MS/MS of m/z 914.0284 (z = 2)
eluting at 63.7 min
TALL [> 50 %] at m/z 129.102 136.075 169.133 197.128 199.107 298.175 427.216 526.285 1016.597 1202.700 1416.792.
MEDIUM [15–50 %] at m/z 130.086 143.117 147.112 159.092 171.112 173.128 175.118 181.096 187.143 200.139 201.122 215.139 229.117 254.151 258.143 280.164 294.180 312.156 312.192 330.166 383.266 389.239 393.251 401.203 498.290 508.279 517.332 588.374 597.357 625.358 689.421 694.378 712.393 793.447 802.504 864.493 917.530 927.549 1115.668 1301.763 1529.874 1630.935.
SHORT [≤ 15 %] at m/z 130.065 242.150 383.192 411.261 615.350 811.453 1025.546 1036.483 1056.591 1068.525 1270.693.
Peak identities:
m/z 147.112: y1
m/z 389.239: y3
m/z 517.332: y4
m/z 588.374: y5
m/z 689.421: y6
m/z 802.504: y7
m/z 917.530: y8
m/z 1016.597: y9
m/z 1115.668: y10
m/z 1202.700: y11
m/z 1301.763: y12
m/z 1416.792: y13
m/z 1529.874: y14
m/z 1630.935: y15
m/z 864.493: y16++
m/z 197.128: b2
m/z 298.175: b3
m/z 411.261: b4
m/z 526.285: b5
m/z 625.358: b6
m/z 712.393: b7
m/z 811.453: b8
m/z 1025.546: b10
m/z 129.102: y1-H2O
m/z 130.086: y1-NH3
m/z 258.143: y2-H2O
m/z 280.164: b3-H2O
m/z 393.251: b4-H2O
m/z 508.279: b5-H2O
m/z 694.378: b7-H2O
m/z 793.447: b8-H2O
m/z 169.133: a2
m/z 383.266: a4
m/z 498.290: a5
m/z 597.357: a6
m/z 171.112: PT-CO internal
m/z 181.096: PT-H2O internal
m/z 187.143: TI-CO internal
m/z 199.107: PT internal
m/z 200.139: AK internal
m/z 201.122: ID-CO internal
m/z 215.139: TI internal
m/z 229.117: ID internal
m/z 294.180: PTI-H2O internal
m/z 312.156: TID-H2O internal
m/z 312.192: PTI internal
m/z 330.166: TID internal
m/z 401.203: DVSV internal
m/z 427.216: PTID internal
Suggested sequence: VPTIDVSVVDLTAKLEK [99%]
PTMs: none; Chemical formula: C82H143N19O27; Theoretical neutral mass: 1826.0401 Da; Explained intensity: 84%; Source protein: Glyceraldehyde-3-phosphate dehydrogenase (GapC1, Q9M7R4); Protein positions: 274-290; Neutral mass: 1826.042 Da; Stretches of unproven order: L15-E16

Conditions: The sample material stems from Phaeodactylum tricornutum. Sample conditions: material: cells. Peptides were generated by digestion with trypsin. Data were collected on Q Exactive Plus.